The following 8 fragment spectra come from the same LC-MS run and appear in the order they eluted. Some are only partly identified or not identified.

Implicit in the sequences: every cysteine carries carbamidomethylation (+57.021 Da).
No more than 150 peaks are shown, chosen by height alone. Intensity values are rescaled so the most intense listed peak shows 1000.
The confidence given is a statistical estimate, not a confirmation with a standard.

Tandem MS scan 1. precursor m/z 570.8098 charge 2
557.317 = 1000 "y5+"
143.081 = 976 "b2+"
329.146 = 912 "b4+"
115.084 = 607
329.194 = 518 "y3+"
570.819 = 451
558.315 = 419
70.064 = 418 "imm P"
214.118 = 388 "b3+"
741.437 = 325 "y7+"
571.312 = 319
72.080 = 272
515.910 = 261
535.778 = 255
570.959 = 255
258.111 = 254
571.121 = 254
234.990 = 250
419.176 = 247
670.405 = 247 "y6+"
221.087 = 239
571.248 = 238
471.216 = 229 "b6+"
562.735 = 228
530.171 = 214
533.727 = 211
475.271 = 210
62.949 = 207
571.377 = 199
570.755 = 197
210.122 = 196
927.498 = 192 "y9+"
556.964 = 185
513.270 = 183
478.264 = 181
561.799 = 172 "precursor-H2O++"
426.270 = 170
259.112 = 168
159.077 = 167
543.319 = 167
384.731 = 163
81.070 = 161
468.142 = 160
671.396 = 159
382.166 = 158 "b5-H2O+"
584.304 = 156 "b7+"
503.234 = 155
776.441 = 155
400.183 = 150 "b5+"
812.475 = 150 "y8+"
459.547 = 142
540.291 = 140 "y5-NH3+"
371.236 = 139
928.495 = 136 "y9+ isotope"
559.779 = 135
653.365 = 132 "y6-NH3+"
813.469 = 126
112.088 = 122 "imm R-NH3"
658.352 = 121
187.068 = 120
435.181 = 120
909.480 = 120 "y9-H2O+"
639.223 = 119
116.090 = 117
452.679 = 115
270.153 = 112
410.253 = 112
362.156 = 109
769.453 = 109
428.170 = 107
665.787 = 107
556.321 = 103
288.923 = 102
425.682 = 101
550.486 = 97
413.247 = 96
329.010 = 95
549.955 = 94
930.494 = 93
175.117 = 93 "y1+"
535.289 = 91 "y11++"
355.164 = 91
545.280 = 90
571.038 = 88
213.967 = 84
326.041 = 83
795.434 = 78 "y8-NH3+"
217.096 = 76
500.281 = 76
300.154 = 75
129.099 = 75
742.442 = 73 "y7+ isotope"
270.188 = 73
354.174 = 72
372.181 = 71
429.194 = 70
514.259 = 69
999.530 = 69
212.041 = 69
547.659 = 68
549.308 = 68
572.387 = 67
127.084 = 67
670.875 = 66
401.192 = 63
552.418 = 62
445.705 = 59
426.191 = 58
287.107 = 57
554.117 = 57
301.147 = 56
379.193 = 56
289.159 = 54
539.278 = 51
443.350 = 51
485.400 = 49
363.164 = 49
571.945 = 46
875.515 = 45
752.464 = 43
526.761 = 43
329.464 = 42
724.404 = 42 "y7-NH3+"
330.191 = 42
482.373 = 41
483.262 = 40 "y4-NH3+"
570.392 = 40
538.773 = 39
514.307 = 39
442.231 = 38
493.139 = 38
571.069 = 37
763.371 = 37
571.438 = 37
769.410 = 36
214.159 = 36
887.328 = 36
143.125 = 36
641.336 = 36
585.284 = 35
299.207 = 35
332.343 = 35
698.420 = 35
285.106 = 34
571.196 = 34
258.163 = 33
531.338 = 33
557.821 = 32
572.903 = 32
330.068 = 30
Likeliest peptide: AAADAALGK[Carbamyl]GPR
Match probability: 90%
Mods: carbamylation on K9
Formula: C47H81N17O16
Observed mass: 1139.605 Da
Residues the ladder does not order: G8-K9, G10-P11

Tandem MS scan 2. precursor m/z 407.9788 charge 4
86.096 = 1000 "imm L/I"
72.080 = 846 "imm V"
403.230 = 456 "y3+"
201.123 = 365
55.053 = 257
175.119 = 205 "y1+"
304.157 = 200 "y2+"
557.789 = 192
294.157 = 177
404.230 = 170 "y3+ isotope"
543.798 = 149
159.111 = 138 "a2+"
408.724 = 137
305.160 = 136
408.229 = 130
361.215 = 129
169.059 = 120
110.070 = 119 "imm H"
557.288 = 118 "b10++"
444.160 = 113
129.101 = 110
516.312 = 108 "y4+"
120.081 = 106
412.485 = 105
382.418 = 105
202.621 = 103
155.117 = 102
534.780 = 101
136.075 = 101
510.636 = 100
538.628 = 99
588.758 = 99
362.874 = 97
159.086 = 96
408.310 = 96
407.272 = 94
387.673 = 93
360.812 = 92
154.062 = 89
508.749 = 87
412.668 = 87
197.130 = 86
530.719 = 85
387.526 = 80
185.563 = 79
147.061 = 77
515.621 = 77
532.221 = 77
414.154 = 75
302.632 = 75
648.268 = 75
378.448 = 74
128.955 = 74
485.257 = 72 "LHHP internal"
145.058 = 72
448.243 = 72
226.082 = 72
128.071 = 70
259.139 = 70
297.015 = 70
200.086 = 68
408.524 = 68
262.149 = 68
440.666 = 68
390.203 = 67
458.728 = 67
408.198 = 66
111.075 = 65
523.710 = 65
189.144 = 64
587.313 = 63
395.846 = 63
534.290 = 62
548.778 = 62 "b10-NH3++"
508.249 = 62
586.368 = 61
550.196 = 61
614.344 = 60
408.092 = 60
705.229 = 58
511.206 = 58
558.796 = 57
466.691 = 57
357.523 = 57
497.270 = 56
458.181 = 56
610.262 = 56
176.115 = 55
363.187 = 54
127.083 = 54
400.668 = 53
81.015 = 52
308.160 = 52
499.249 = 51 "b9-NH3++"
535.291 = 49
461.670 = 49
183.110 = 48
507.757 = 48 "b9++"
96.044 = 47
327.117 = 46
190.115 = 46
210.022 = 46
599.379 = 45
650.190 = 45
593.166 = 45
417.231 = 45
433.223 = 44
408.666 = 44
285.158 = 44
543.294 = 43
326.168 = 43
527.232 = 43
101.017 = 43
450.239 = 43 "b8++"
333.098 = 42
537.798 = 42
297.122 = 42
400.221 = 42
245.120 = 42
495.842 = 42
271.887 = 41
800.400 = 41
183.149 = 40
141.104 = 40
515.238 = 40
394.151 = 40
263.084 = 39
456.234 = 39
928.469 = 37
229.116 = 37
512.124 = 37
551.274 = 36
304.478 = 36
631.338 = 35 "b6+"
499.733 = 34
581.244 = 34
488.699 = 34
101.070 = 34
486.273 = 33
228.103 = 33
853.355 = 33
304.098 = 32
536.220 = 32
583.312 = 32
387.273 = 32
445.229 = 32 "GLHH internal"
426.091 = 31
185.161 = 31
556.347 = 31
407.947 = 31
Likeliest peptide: VSGLHHPK[Carbamyl]DVIVER
Match probability: 25%
Other candidates: [Carbamyl]-VSGLHHPKDVIVER, probability 15%; something else, probability 60%
Observed mass: 1627.886 Da

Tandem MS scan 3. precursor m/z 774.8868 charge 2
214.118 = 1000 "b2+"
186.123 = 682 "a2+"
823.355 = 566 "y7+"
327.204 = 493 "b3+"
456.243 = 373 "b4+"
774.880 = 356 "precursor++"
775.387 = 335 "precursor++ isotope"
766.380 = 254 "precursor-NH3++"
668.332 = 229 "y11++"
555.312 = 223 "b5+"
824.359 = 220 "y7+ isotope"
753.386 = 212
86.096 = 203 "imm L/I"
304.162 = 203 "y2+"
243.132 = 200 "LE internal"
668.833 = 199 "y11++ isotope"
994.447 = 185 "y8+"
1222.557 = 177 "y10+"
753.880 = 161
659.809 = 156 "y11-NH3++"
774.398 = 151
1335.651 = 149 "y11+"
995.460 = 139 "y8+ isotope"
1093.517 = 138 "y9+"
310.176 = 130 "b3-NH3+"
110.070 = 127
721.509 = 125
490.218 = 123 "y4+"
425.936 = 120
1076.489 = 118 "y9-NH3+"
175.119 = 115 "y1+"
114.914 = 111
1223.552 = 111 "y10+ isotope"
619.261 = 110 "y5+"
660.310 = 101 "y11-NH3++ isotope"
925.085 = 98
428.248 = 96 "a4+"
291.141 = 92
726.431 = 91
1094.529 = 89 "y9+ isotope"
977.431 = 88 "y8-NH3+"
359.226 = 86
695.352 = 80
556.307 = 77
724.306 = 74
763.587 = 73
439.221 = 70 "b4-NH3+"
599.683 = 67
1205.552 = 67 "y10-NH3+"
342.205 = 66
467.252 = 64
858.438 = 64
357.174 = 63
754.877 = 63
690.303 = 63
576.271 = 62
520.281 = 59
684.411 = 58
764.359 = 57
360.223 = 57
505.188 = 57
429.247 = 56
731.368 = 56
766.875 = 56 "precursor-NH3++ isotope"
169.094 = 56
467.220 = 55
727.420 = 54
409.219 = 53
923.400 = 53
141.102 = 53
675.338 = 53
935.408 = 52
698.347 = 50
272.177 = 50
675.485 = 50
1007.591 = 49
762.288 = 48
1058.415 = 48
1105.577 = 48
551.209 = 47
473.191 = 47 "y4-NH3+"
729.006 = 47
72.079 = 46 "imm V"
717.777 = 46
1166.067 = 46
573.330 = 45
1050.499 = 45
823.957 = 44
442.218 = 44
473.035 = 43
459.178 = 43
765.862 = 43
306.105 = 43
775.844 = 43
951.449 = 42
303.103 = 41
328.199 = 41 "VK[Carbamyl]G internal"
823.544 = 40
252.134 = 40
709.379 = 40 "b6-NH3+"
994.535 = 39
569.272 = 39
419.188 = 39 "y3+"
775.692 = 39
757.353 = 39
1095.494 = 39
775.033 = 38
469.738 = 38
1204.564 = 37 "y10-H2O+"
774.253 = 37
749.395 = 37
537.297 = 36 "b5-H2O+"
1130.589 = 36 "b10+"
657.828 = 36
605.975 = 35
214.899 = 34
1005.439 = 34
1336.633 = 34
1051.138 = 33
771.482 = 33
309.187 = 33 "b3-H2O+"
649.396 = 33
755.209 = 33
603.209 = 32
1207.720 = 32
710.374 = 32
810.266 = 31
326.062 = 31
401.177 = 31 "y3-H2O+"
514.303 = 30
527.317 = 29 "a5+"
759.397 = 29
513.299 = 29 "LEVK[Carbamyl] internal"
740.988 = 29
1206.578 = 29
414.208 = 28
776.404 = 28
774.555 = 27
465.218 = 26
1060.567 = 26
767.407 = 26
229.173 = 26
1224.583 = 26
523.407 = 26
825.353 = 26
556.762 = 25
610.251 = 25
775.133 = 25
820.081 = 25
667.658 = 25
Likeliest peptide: NVLEVK[Carbamyl]GFEADER
Match probability: 90%
Mods: carbamylation on K6
Formula: C66H105N19O24
Species: Haloferax mediterranei
Observed mass: 1547.759 Da
Residues the ladder does not order: N1-V2, G7-F8

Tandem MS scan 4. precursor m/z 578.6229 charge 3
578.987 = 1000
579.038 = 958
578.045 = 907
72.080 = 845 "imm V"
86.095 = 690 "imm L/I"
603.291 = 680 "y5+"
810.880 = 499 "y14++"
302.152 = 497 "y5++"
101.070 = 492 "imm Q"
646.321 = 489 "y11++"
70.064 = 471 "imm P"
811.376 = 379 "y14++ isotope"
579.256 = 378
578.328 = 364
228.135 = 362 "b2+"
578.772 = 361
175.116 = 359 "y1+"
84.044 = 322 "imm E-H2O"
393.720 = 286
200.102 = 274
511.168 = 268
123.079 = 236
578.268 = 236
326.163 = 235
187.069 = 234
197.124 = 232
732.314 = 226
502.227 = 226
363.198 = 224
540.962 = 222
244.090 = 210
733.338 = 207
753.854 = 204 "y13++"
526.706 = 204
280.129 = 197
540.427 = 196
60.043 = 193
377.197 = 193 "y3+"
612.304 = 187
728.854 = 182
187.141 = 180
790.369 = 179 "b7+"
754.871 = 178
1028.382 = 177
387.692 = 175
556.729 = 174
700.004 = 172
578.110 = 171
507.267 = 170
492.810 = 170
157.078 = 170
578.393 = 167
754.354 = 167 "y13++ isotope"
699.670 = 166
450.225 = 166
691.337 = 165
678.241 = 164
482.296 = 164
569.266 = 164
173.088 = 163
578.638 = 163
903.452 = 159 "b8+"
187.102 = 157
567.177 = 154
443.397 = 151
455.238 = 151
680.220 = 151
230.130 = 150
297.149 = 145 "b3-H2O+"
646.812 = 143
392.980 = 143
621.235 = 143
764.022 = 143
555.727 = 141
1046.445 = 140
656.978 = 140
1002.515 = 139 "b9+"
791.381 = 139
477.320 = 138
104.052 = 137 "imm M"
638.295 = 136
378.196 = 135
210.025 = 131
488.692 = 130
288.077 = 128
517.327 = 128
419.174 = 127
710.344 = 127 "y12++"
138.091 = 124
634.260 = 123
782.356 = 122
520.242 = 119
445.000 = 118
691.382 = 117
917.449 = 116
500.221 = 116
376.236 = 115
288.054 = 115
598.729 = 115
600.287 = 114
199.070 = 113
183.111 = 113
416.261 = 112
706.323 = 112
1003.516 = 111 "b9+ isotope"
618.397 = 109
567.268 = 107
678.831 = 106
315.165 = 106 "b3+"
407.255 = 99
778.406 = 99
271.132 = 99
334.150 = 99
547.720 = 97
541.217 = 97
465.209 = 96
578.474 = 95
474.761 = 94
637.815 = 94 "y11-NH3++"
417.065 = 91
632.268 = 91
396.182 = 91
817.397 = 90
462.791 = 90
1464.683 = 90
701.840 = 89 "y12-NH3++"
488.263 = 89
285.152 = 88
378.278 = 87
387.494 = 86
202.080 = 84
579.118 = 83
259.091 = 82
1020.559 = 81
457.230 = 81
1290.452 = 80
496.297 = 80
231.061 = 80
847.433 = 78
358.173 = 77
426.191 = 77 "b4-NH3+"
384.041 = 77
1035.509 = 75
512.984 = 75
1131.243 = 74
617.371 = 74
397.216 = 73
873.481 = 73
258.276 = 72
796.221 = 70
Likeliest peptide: INSQPVELVEPEMAR and a sodium ion in place of a proton (+21.982 Da), position not fixed by the fragments
Match probability: 90%
Species: Haloferax mediterranei
Observed mass: 1732.847 Da

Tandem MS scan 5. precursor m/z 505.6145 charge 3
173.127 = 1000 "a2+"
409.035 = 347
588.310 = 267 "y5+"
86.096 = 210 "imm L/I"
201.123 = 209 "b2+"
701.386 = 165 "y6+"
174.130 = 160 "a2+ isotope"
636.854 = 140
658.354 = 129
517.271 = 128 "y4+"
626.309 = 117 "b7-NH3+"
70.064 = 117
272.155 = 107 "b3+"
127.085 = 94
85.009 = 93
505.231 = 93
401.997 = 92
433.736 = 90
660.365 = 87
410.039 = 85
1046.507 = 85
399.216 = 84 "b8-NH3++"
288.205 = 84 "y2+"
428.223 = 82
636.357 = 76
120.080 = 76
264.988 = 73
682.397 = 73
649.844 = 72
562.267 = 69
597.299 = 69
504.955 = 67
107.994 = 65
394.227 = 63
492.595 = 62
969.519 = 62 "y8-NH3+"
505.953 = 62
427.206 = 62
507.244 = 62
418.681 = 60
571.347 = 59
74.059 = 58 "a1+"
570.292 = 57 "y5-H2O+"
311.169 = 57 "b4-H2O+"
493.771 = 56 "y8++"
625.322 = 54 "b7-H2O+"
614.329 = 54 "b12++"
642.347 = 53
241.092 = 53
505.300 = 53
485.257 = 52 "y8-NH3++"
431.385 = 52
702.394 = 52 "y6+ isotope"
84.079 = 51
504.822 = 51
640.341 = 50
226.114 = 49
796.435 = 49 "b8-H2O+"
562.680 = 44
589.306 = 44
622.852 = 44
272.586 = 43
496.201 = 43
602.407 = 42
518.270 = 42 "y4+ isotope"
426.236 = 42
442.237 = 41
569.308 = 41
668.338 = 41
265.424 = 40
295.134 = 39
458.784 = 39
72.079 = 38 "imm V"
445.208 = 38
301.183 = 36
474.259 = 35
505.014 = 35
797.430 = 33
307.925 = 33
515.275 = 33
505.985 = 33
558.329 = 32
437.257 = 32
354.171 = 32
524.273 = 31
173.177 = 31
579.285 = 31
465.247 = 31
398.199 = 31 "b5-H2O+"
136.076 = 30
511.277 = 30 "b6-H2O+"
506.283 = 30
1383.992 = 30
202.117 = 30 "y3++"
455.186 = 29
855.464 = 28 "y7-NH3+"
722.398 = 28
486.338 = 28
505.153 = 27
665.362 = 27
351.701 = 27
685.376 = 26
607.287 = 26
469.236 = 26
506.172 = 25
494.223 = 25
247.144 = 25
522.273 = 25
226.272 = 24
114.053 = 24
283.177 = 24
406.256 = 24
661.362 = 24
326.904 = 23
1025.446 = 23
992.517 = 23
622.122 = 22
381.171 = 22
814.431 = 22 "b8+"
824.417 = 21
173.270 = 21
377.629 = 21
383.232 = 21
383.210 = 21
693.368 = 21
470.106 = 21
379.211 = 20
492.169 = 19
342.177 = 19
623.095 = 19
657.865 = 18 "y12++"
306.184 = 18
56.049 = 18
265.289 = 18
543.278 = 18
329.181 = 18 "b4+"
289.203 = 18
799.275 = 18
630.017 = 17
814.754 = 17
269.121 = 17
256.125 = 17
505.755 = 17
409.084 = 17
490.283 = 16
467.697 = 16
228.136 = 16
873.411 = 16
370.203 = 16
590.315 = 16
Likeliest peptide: TVAGSLNK[Carbamyl]IANDLR
Match probability: 90%
Mods: carbamylation on K8
Formula: C63H111N21O22
Species: Haloferax mediterranei
Observed mass: 1513.822 Da
Residues the ladder does not order: T1-V2, S5-L6, N7-K8, L13-R14

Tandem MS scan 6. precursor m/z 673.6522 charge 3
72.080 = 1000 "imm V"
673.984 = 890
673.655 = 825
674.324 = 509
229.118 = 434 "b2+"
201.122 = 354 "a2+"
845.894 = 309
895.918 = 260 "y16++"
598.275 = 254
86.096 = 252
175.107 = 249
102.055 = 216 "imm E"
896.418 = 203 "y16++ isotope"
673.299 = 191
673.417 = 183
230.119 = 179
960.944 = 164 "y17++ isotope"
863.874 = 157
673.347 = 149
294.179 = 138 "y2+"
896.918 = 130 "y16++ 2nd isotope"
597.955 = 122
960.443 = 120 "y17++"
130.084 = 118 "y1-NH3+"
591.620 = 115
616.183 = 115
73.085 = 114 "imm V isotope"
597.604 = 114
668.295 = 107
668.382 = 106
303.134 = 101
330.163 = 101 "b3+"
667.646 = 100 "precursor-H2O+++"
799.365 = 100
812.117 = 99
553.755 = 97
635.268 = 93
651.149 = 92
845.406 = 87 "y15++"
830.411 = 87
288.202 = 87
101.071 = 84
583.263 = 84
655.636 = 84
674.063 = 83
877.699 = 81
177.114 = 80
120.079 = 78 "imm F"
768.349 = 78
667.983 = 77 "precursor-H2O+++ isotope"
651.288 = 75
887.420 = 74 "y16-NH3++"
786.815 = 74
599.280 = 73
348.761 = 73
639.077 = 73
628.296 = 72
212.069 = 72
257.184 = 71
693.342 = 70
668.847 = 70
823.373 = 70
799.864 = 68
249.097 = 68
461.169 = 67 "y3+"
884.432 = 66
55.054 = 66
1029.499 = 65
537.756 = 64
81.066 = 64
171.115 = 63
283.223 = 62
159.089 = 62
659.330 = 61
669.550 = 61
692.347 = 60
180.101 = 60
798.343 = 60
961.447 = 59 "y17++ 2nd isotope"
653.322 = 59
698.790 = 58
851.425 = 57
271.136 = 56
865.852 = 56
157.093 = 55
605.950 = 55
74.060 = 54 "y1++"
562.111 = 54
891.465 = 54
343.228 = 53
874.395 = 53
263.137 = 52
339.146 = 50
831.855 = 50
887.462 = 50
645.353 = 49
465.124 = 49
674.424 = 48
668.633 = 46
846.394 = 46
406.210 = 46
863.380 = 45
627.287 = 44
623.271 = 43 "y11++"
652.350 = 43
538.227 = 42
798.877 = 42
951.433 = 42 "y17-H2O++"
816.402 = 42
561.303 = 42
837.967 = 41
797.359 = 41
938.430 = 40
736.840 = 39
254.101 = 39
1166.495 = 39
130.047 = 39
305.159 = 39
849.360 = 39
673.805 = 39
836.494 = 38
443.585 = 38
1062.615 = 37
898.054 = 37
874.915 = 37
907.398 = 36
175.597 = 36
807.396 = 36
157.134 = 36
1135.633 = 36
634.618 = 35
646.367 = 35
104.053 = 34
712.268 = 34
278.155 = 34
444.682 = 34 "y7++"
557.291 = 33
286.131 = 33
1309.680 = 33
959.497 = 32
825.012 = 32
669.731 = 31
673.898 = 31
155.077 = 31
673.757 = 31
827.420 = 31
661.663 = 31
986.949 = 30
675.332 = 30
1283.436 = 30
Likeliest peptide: VETPVFTSVGNVVNDEFK + a calcium ion in place of two protons (+37.947 Da) (site open)
Match probability: 25%
Other candidates: something else, probability 75%
Observed mass: 2017.935 Da

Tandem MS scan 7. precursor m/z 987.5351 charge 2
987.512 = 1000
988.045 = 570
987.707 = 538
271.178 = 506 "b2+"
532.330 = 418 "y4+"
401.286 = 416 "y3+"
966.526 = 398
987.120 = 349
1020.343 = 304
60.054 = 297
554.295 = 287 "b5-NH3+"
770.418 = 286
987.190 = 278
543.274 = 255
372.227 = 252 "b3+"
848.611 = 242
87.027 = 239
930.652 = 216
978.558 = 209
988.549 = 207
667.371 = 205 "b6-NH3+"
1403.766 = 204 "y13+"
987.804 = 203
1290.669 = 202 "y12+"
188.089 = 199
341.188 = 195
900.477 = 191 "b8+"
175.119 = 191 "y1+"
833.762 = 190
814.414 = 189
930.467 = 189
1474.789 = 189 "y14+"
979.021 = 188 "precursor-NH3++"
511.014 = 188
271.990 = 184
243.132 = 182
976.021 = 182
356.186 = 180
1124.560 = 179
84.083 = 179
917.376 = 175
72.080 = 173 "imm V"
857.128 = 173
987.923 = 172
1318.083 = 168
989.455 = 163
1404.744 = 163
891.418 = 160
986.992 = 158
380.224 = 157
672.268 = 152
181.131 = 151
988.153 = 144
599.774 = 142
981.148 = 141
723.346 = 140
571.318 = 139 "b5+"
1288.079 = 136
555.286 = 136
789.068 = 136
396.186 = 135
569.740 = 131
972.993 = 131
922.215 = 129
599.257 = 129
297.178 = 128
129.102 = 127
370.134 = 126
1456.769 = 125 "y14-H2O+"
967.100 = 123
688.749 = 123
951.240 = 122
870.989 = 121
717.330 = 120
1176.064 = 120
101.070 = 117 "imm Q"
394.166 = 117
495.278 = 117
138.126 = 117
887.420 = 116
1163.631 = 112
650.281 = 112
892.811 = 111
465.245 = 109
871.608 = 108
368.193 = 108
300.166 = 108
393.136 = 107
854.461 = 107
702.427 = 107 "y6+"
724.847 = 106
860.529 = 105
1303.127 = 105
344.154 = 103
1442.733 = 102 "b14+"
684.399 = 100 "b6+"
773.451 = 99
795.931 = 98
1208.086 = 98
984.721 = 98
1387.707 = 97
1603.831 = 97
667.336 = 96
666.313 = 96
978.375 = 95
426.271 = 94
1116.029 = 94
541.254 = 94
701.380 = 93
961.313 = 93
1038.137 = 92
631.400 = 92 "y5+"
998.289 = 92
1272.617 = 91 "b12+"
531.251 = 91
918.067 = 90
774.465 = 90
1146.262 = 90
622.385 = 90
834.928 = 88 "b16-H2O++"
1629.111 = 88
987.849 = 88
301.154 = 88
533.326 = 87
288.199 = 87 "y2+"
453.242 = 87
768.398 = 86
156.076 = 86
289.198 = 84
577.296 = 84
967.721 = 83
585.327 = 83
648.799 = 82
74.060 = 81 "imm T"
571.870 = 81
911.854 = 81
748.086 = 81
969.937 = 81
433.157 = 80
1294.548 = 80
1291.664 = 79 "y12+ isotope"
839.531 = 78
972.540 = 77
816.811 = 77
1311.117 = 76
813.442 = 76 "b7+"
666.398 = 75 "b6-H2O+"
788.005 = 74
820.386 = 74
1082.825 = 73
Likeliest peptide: VK[Carbamyl]TQAIESATEAAVMILR
Match probability: 75%
Other candidates: [Carbamyl]-VKTQAIESATEAAVMILR, probability 10%; something else, probability 15%
Observed mass: 1973.056 Da

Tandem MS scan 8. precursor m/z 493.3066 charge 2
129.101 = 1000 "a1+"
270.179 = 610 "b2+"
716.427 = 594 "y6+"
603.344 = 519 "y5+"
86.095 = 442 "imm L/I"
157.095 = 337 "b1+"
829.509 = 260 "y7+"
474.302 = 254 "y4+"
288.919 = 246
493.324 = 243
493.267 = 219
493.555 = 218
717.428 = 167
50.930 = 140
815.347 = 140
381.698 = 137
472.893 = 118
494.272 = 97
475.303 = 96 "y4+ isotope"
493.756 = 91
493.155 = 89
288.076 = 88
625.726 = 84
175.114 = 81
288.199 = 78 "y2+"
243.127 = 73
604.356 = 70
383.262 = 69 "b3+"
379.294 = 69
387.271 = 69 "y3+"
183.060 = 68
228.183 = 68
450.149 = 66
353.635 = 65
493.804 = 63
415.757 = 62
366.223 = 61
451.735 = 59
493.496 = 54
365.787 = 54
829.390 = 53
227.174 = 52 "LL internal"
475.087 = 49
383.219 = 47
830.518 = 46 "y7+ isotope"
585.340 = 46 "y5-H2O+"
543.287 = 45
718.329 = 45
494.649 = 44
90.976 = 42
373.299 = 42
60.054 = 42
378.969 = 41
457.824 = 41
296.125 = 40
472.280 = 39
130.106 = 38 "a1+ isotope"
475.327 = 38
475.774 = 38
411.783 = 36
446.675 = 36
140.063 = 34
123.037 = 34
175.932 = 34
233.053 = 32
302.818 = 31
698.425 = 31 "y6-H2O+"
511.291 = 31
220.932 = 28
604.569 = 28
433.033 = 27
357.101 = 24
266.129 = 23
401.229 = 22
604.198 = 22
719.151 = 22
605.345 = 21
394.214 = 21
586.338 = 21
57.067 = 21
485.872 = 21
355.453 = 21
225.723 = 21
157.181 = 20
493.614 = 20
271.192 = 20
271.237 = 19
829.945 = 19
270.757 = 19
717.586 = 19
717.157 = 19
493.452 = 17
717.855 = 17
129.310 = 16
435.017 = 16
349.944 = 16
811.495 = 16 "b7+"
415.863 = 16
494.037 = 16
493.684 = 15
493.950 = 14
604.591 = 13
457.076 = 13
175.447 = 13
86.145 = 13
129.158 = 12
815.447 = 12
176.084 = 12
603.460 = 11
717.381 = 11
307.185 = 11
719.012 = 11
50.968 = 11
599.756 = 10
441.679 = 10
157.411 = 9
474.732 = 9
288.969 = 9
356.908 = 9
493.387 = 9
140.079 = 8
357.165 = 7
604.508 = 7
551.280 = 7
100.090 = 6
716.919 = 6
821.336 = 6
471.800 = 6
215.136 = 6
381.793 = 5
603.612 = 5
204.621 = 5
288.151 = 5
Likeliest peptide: [Carbamyl]-ILLESVLR
Match probability: 85%
Other candidates: something else, probability 15%
Mods: carbamylation on the N-terminus
Formula: C44H80N12O13
Species: Haloferax mediterranei
Observed mass: 984.599 Da
Residues the ladder does not order: none

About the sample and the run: Sample origin: Haloferax mediterranei ATCC 33500. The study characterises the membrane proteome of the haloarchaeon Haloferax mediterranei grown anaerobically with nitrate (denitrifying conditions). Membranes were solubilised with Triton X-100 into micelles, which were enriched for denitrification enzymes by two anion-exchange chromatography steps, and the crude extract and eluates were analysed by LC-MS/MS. Sample details: strain: R-4 (ATCC 33500); material: membrane fraction (detergent micelles); genotype: wild type; treatment: anaerobic with 50 mM nitrate (denitrifying); time: 6 days anaerobic incubation; medium: 20% salt water with 0.5% yeast extract; extract: Triton X-100 solubilised membrane proteins; method: reversed-phase peptide LC, positive ESI QTOF, Auto MS/MS. The peptides result from digestion with trypsin. Acquired with CID fragmentation.